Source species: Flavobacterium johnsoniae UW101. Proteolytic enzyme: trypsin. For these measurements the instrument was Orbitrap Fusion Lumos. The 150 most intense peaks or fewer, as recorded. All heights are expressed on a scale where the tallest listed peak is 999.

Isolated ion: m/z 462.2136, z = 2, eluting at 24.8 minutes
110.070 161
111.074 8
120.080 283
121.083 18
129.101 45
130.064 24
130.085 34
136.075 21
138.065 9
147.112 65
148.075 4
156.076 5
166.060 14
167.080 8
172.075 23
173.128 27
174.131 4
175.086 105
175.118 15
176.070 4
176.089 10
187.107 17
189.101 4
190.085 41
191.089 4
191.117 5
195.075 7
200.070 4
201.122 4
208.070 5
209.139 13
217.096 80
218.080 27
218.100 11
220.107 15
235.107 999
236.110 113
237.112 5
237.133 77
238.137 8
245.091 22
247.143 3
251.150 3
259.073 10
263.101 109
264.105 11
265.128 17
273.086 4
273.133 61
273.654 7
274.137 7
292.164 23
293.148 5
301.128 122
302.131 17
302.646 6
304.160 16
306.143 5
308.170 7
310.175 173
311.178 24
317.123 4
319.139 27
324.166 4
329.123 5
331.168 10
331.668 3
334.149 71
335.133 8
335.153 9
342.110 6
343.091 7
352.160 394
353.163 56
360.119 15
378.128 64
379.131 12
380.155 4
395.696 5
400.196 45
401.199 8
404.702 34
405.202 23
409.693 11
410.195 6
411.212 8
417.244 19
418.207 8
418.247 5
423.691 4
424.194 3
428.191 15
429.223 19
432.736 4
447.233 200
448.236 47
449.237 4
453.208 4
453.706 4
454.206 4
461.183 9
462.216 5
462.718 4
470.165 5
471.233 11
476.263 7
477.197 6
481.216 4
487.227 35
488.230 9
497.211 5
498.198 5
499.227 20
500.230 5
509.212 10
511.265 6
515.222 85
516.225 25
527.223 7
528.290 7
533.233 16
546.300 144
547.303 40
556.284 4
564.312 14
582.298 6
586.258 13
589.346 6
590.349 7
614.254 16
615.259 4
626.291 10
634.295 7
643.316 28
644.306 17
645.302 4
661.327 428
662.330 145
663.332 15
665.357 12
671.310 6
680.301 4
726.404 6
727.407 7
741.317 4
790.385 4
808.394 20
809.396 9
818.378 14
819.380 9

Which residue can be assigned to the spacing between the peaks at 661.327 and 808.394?
Taking the difference yields 147.067, in agreement with phenylalanine (F), residue mass 147.068.

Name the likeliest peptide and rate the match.
1. DFDVHYK	very high, 99%

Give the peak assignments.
{"147.112": "y1", "310.175": "y2", "447.233": "y3", "546.300": "y4", "273.654": "y4²⁺", "661.327": "y5", "331.168": "y5²⁺", "808.394": "y6", "404.702": "y6²⁺", "263.101": "b2", "378.128": "b3", "477.197": "b4", "614.254": "b5", "129.101": "y1-H2O", "130.085": "y1-NH3", "292.164": "y2-H2O", "293.148": "y2-NH3", "429.223": "y3-H2O", "528.290": "y4-H2O", "643.316": "y5-H2O", "644.306": "y5-NH3", "790.385": "y6-H2O", "395.696": "y6-H2O²⁺", "245.091": "b2-H2O", "360.119": "b3-H2O", "380.155": "b6-H2O²⁺", "235.107": "a2", "586.258": "a5", "453.208": "precursor-H2O²⁺", "462.216": "precursor²⁺", "209.139": "int VH-CO", "237.133": "int VH", "273.133": "int HY-CO", "301.128": "int HY", "352.160": "int DVH", "400.196": "int VHY", "499.227": "int FDVH", "515.222": "int DVHY", "110.070": "H immonium", "120.080": "F immonium", "136.075": "Y immonium", "111.074": "H immonium iso1", "121.083": "F immonium iso1", "236.110": "a2 iso1", "237.112": "a2 iso2", "238.137": "int VH iso1", "264.105": "b2 iso1", "274.137": "int HY-CO iso1", "302.131": "int HY iso1", "311.178": "y2 iso1", "331.668": "y5²⁺ iso1", "353.163": "int DVH iso1", "379.131": "b3 iso1", "401.199": "int VHY iso1", "405.202": "y6²⁺ iso1", "448.236": "y3 iso1", "449.237": "y3 iso2", "453.706": "precursor-H2O²⁺ iso1", "454.206": "precursor-H2O²⁺ iso2", "462.718": "precursor²⁺ iso1", "500.230": "int FDVH iso1", "516.225": "int DVHY iso1", "547.303": "y4 iso1", "615.259": "b5 iso1", "662.330": "y5 iso1", "663.332": "y5 iso2", "809.396": "y6 iso1"}

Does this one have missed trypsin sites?
There are none.

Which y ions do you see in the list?
y1, y2, y3, y4, y5 and y6.